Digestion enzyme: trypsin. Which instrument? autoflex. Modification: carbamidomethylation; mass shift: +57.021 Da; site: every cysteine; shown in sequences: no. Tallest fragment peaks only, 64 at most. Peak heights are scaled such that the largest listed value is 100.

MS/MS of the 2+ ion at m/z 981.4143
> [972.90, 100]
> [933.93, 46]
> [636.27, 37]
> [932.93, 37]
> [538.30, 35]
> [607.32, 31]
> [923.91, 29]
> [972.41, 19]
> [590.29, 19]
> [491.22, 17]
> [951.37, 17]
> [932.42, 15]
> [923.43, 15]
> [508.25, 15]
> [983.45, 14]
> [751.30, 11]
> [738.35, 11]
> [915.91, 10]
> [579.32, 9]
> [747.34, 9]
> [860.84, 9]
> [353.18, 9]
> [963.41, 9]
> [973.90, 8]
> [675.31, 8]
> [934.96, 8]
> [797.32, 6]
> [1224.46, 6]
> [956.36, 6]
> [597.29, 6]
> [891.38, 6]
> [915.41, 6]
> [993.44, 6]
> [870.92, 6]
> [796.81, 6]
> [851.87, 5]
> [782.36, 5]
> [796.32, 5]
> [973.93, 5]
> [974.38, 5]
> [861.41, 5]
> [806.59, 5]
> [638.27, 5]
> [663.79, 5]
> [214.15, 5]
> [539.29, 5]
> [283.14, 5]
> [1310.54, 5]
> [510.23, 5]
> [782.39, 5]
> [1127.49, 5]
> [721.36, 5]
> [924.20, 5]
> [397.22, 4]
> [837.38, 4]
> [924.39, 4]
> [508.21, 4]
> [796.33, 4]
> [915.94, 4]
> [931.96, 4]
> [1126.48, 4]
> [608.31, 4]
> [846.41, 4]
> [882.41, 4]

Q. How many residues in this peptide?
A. 17 residues in total.

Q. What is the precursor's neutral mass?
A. 1960.814 Da, calculated as (m/z − 1.00728) × 2.

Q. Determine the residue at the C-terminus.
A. Lysine, i.e. K.

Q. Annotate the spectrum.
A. 636.27: y5, 751.30: y6 +D, 951.37: y8 +AE, 1224.46: y11 +DSA, 796.33: y14^2 +HVM, 860.84: y15^2 +E, 508.25: b4, 607.32: b5 +V, 738.35: b6 +M, 663.79: b12^2, 538.30: y5-H3PO4, 782.36: y7-H3PO4, 1126.48: y11-H3PO4, 747.34: y14-H3PO4^2, 353.18: b3-H2O, 491.22: b4-NH3, 590.29: b5-NH3, 993.44: b9-H2O, 214.15: a2, 579.32: a5, 932.42: precursor-H3PO4^2, 972.41: precursor-H2O^2, 972.90: precursor-NH3^2, 1127.49: y11-H3PO4 M+1

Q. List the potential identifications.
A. QLEHVMDSAAEDPQS[Phospho]PK [0.99]

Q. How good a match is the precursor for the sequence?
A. The expected m/z is 981.4192, making the error -5.0 ppm.

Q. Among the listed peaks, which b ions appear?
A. b4, b5, b6 and b12.

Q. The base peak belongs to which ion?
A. m/z 972.90 is identified as precursor-NH3^2, representing the whole peptide after loss of ammonia.

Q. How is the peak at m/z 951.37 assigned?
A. m/z 951.37 is identified as y8, representing the last 8 residues (AEDPQSPK), charge 1+.